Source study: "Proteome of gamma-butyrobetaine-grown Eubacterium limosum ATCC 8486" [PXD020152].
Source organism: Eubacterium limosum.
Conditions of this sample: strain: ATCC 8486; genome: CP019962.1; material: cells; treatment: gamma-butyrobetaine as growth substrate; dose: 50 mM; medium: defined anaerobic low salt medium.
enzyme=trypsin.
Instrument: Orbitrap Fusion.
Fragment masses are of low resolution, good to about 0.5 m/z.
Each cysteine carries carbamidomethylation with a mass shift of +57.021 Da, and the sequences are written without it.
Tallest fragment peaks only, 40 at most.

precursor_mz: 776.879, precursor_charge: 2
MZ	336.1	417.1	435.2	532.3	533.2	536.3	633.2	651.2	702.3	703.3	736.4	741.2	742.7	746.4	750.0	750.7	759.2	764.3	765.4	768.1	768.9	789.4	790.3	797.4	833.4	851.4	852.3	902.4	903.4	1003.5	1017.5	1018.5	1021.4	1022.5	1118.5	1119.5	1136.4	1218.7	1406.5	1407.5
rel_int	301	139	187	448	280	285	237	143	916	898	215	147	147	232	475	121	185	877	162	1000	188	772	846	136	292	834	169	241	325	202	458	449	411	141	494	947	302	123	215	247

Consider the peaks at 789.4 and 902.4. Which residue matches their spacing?
Peak-to-peak difference 113.0; matches leucine or isoleucine (L/I), residue mass 113.1.

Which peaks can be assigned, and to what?
m/z 532.3: y5+
m/z 702.3: y7+
m/z 789.4: y8+
m/z 902.4: y9+
m/z 1017.5: y10+
m/z 1118.5: y11+
m/z 336.1: b3+
m/z 435.2: b4+
m/z 536.3: b5+
m/z 651.2: b6+
m/z 764.3: b7+
m/z 851.4: b8+
m/z 1021.4: b10+
m/z 1136.4: b11+
m/z 1406.5: b14+
m/z 633.2: b6-H2O+
m/z 746.4: b7-H2O+
m/z 833.4: b8-H2O+
m/z 1003.5: b10-H2O+
m/z 417.1: b4-H2O+ or y4+
m/z 768.1: parent-H2O++
m/z 765.4: b7+ iso1
m/z 852.3: b8+ iso1
m/z 1022.5: b10+ iso1

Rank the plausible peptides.
GYDVTDLSGLDNGVK
Conf.: near certain

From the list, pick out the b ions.
b3, b4, b5, b6, b7, b8, b10, b11 and b14.

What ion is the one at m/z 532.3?
What appears at m/z 532.3 is y5+, namely the last 5 residues (DNGVK), charge 1+.

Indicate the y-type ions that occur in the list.
y5, y7, y8, y9, y10 and y11.

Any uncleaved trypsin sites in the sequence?
None.